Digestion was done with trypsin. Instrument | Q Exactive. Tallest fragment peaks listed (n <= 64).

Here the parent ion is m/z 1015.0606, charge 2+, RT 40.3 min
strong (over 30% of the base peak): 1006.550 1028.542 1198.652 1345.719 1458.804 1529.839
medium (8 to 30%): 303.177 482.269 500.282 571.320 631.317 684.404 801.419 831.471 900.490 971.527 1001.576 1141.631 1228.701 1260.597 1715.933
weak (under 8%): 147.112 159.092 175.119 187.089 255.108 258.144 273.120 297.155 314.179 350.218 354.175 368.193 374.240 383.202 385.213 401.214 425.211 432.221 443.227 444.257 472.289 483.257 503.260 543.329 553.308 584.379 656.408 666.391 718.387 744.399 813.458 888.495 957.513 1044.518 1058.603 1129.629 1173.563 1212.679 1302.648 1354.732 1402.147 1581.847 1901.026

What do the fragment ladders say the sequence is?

With a charge of 2+, the precursor at m/z 1015.0606 amounts to 2028.107 Da as a neutral molecule.

y fragments, read from the C-terminus, starting with one water and one proton (19.018):
y1 175.119: +156.101 = R
y? 303.177: +128.058 = a gap consistent with Q, or A + G
y? 432.221: +129.044 = E
y? 503.260: +71.039 = A
y? 631.317: +128.057 = a gap consistent with Q, or A + G
y? 744.399: +113.082 = L/I
y? 801.419: +57.020 = G
y? 900.490: +99.071 = V
y? 971.527: +71.037 = A
y? 1028.542: +57.015 = G
y? 1141.631: +113.089 = L/I
y? 1198.652: +57.021 = G
y? 1345.719: +147.067 = F
y? 1458.804: +113.085 = L/I
y? 1529.839: +71.035 = A
y? 1715.933: +186.094 = a gap consistent with W, or S + V
y? 1901.026: +185.093 = a gap consistent with A + N, or G + Q
Between the last y ion and the whole peptide (MH+): 128.09 = K

Here is the b series, read from the N-terminus and starting from a proton (1.007):
b? 314.179: +313.172 = a gap, not read here
b? 401.214: +87.035 = S
b? 500.282: +99.068 = V
b? 571.320: +71.038 = A
b? 684.404: +113.084 = L/I
b? 831.471: +147.067 = F
b? 888.495: +57.024 = G
b? 1001.576: +113.081 = L/I
b? 1058.603: +57.027 = G
b? 1129.629: +71.026 = A
b? 1228.701: +99.072 = V

What the steps support is K[185.093]SVALFGLGAVGL[128.057]AE[128.058]R; they leave the rest open. Read L as L or I.

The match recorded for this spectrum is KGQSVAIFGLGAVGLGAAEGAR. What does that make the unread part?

GQ accounts for the 185.093 gap (calc. 185.080).
GA accounts for the 128.057 gap (calc. 128.059).
GA accounts for the 128.058 gap (calc. 128.059).
Its calculated mass is 2028.112 Da, and the precursor gives 2028.107.

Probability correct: 99%
Annotation:
1345.719: y15
1198.652: y14
1529.839: y17
1458.804: y16
1028.542: y12
1006.550: p-17^2
684.404: b7
801.419: y9
831.471: b8
571.320: b6
500.282: b5
1001.576: b10
1715.933: y19
1141.631: y13
900.490: y10
303.177: y3
1228.701: b13
631.317: y7
482.269: b5-18
971.527: y11
656.408: a7
1129.629: b12
1901.026: y21
175.119: y1
888.495: b9
314.179: b3
472.289: a5
666.391: b7-18
297.155: b3-17
744.399: y8
401.214: b4
553.308: b6-18
503.260: y5
1058.603: b11
383.202: b4-18
432.221: y4
258.144: SVA internal
255.108: GQS-18 internal
273.120: GQS internal
483.257: b5-17
813.458: b8-18